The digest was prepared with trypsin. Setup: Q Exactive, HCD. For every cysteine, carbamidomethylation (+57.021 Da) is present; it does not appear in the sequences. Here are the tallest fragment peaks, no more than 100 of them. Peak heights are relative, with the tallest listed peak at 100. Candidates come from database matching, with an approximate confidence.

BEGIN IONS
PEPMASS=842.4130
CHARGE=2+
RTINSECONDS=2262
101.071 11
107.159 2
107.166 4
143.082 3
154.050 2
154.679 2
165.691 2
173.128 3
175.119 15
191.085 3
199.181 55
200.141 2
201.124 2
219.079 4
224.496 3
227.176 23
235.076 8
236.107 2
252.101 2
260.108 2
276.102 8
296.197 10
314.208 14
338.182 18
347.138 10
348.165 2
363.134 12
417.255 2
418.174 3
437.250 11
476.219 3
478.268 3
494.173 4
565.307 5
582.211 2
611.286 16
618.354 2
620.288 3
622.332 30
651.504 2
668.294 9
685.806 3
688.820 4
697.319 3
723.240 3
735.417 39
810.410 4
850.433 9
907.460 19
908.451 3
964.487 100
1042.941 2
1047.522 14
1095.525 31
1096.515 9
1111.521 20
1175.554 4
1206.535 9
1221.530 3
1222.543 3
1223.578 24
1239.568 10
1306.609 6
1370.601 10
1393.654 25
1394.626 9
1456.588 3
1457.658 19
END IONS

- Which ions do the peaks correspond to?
  175.119: y1
338.182: y2
437.250: y3
565.307: y4
622.332: y5
735.417: y6
850.433: y7
907.460: y8
964.487: y9
1111.521: y10
1239.568: y11
620.288: y11(2+)
1370.601: y12
685.806: y12(2+)
1457.658: y13
227.176: b2
314.208: b3
1047.522: y10-CH4SO
1222.543: y11-NH3
611.286: y11-H2O(2+)
1393.654: y13-CH4SO
296.197: b3-H2O
199.181: a2
810.410: precursor-CH4SO(2+)
173.128: internal IS-CO
191.085: internal SM-CO
201.124: internal IS
219.079: internal SM
260.108: internal MQ
276.102: internal QM(+15.99)
347.138: internal SMQ
494.173: internal SMQM(+15.99)
101.071: immonium Q

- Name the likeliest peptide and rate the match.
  {"IISMQM(+15.99)GGDLGQVYR": "strong"}

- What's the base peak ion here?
  The annotation at m/z 964.487 is y9, which stands for the last 9 residues (GGDLGQVYR), charge 1+.